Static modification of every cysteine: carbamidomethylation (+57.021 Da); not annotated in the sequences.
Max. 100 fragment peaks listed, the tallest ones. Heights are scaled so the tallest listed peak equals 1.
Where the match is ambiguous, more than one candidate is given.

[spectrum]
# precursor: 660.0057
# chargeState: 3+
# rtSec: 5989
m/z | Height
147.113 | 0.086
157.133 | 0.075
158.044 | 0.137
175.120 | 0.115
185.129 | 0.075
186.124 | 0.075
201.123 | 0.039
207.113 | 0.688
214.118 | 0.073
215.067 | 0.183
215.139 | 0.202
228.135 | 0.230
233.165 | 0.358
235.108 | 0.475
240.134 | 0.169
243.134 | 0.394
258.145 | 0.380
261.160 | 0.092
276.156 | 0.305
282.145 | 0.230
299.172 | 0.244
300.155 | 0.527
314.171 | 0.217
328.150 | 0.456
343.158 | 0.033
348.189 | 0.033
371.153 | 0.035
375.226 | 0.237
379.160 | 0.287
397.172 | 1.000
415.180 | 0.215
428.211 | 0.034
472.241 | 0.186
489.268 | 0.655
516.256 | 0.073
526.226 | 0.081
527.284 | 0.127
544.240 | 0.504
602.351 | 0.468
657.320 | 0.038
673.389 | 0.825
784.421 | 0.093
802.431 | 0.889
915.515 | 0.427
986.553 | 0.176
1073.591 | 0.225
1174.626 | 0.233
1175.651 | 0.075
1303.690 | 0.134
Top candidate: (fo)-EGLSFIETSALEALNVEK - fairly confident
Modifications: formylation on the N-terminus
Formula: C87H140N20O32
Calculated monoisotopic mass: 1976.9943 Da
Error: +0.5 ppm
Intensity explained: 89%
Cleavages seen: 15 of 17
Stretches of unproven order: F5-E7
Peak identities: [(147.11, "y1"), (157.13, "int(AL-CO)"), (158.04, "b1"), (185.13, "int(AL)"), (186.12, "int(NV-CO)"), (201.12, "int(LS)"), (207.11, "int(SF-CO)"), (214.12, "int(NV)"), (215.07, "b2"), (215.14, "int(IE-CO)"), (228.14, "int(LN)"), (233.17, "int(FI-CO)"), (235.11, "int(SF)"), (243.13, "int(IE)"), (258.15, "y2-H2O"), (261.16, "int(FI)"), (276.16, "y2"), (299.17, "int(ALN)"), (300.16, "a3"), (314.17, "int(ALE)"), (328.15, "b3"), (348.19, "int(LSF)"), (375.23, "y3"), (397.17, "b4-H2O"), (415.18, "b4"), (472.24, "y4-NH3"), (489.27, "y4"), (544.24, "b5-H2O"), (602.35, "y5"), (657.32, "b6-H2O"), (673.39, "y6"), (784.42, "y7-H2O"), (802.43, "y7"), (915.52, "y8"), (986.55, "y9"), (1073.59, "y10"), (1174.63, "y11")]

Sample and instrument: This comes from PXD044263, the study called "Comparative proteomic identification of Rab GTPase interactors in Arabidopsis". The sample was sourced from Arabidopsis thaliana. Sample conditions: strain: Col-0; material: roots; treatment: naphthyl acetic acid; dose: 5 µM; time: 3 days after treatment (17 days growth); medium: 0.3x Murashige and Skoog, 1% sucrose, liquid; extract: anti-GFP co-immunoprecipitation of crosslinked microsomes. Protease: trypsin. Instrument of acquisition: Q Exactive.